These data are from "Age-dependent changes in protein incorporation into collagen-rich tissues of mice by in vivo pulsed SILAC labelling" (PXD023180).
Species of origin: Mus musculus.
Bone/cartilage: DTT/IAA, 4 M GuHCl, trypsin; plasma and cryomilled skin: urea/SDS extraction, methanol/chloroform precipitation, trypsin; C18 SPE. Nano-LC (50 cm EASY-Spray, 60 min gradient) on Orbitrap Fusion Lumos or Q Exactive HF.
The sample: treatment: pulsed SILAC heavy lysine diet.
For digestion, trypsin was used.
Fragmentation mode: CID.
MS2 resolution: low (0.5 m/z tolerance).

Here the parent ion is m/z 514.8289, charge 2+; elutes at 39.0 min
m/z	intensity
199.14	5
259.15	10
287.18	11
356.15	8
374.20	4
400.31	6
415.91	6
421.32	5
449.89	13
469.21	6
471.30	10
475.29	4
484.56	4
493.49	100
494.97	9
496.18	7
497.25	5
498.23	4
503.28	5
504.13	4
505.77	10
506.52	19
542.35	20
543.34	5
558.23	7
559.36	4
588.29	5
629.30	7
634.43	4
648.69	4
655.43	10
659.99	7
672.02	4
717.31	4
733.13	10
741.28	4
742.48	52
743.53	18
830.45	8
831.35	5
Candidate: WLLELSK(+6.02)K(+6.02) 35%
Annotation: y2 = 287.18, y3 = 374.20, p-H2O++ = 505.77, b4 = 542.35, b4 iso1 = 543.34, b5 = 655.43, b6 = 742.48, b6 iso1 = 743.53